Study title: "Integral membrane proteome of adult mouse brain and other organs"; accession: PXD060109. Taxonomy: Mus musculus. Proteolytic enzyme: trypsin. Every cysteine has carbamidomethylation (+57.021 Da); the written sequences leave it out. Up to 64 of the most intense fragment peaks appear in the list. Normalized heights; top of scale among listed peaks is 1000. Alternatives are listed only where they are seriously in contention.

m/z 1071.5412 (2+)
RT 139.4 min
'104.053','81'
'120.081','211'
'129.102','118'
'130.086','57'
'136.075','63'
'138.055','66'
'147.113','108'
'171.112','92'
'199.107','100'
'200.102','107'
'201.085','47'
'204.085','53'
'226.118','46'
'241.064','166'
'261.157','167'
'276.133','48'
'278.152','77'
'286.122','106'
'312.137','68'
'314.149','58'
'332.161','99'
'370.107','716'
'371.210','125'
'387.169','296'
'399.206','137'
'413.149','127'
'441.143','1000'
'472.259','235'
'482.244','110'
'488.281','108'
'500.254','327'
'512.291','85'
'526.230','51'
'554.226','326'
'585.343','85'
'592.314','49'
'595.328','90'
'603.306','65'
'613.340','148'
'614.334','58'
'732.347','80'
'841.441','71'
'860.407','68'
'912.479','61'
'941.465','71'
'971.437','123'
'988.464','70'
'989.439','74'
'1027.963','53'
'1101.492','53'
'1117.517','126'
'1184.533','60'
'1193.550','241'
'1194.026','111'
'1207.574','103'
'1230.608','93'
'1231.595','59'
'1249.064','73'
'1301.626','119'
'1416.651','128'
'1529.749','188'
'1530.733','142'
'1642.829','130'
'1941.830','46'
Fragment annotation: y(1)+ 147.113; y(2)+ 261.157; y(4)+ 488.281; y(5)+ 603.306; y(6)+ 732.347; y(7)+ 860.407; y(8)+ 988.464; y(9)+ 1117.517; y(10)+ 1230.608; y(11)+ 1301.626; y(12)+ 1416.651; y(13)+ 1529.749; y(14)+ 1642.829; b(2)+ 199.107; b(4)+ 387.169; b(5)+ 500.254; b(6)+ 613.340; b(8)+ 841.441; b(9)+ 912.479; y(1)-H2O+ 129.102; y(1)-NH3+ 130.086; y(8)-NH3+ 971.437; b(3)-H2O+ 312.137; b(5)-H2O+ 482.244; b(6)-H2O+ 595.328; a(2)+ 171.112; a(5)+ 472.259; a(6)+ 585.343; internal PMG 286.122; internal PMGI 399.206; internal PMGII 512.291; imm(M) 104.053
Possible sequences:
#1 TPMGIILDALEQQEDNINK: high, 99%
Mods: none
Molecular formula: C91H152N24O33S
Precursor mass error: +0.2 ppm
Share of listed intensity explained: 46%
Cleavages seen: 15 of 18
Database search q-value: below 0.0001
Protein: PRA1 family protein 3 (Arl6ip5, Q8R5J9)
Species: Mus musculus
Measured neutral mass: 2141.068 Da